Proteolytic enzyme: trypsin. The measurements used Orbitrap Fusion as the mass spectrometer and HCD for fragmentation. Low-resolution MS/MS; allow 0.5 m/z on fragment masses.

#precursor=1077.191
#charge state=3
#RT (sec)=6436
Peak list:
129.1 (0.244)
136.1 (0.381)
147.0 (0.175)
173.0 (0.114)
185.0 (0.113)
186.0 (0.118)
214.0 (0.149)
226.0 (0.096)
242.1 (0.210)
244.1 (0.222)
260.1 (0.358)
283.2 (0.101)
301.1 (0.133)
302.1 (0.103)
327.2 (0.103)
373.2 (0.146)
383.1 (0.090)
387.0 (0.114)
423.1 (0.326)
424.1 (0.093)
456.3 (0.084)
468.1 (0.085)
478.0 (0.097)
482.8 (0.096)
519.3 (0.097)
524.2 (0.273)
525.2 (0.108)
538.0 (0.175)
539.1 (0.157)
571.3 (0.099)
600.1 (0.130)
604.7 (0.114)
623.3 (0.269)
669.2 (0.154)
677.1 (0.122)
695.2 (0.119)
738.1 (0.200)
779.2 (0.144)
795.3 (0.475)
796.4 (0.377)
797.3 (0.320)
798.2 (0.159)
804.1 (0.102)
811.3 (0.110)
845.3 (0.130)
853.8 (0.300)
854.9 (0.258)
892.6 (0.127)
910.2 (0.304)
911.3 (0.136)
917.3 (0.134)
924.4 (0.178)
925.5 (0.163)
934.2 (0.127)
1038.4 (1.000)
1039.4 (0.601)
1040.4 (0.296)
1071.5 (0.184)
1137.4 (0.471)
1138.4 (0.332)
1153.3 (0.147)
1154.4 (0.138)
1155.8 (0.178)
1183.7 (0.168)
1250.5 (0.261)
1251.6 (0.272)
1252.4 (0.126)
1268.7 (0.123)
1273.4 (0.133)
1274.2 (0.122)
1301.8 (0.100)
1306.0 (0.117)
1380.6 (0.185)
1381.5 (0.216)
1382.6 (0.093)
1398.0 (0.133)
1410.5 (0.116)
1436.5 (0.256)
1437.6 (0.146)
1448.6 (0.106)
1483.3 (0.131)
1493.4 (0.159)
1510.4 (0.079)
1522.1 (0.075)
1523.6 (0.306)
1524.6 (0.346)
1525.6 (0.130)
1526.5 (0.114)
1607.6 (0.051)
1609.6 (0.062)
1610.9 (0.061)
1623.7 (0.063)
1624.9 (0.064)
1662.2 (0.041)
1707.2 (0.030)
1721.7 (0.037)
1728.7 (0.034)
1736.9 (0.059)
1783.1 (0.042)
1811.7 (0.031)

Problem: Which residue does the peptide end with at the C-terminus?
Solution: Lysine (K).

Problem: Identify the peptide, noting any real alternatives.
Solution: DGSYDMQIQDKVLNVSGELVNEGDVTYIK - 99%

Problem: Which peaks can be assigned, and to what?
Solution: y1-H2O = 129.1, imm Y = 136.1, y1 = 147.0, b2 = 173.0, y2 = 260.1, y3 = 423.1, y3 iso1 = 424.1, y4 = 524.2, y4 iso1 = 525.2, b5 = 538.0, y5 = 623.3, b6 = 669.2, b7-H2O = 779.2, y7 = 795.3, b14++ = 804.1, b15++ = 853.8, b8 = 910.2, b8 iso1 = 911.3, y8 = 924.4, y9 = 1038.4, y9 iso1 = 1039.4, y10 = 1137.4, y10 iso1 = 1138.4, b10 = 1153.3, y11 = 1250.5, b12 = 1380.6, y14 = 1523.6, y14 iso1 = 1524.6, b14 = 1607.6, y16 = 1736.9